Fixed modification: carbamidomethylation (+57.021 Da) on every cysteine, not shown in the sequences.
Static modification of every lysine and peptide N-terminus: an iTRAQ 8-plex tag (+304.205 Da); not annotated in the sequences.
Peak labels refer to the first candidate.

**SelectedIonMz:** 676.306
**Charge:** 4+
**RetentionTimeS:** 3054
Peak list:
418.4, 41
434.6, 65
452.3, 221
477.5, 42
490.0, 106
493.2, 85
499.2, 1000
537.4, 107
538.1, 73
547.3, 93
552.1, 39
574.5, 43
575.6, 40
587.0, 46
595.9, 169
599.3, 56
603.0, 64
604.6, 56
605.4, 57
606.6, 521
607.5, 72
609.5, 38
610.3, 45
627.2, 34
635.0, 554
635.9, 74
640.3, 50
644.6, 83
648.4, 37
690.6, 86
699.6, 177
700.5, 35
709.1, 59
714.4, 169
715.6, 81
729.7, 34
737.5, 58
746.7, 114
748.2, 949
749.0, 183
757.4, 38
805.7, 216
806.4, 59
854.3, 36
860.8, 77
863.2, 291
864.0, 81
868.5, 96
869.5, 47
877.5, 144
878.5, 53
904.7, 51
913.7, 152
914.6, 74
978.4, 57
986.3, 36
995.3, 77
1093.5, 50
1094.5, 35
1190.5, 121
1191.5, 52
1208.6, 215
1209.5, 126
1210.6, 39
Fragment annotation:
  452.3 b1
  490.0 b5 2+
  499.2 y14 3+
  537.4 y15 3+
  547.3 b6 2+
  599.3 b2
  606.6 y11 2+
  635.0 y12 2+
  699.6 y13 2+
  714.4 y6 or b3
  746.7 b10 2+
  748.2 y14 2+
  805.7 y15 2+
  863.2 y16 2+
  868.5 y8
  869.5 y8 iso1
  877.5 b4
  878.5 b4 iso1
  913.7 y17 2+
  978.4 b5
  1093.5 b6
  1094.5 b6 iso1
  1190.5 b7-H2O
  1191.5 b7-H2O iso1
  1208.6 b7
  1209.5 b7 iso1
Sequences that fit:
1) M(ox)FDYTDDPEGPVM(ox)PGSHSVER (prob. 99%)
PTMs: oxidation on M1 and oxidation on M13
Calculated monoisotopic mass: 2701.1943 Da
Matched intensity: 71%
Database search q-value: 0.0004
Protein match: Nuclear cap-binding protein subunit 1 (Ncbp1, Q56A27)
Position in protein: 291-311
Stretches of unproven order: D3-Y4, P11-M13, P14-R21

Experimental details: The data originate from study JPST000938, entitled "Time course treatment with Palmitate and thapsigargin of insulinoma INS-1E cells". The sample was taken from Rattus rattus. For digestion, trypsin was used. These are CID spectra acquired on LTQ Orbitrap Velos. Fragment masses are of low resolution, good to about 0.5 m/z.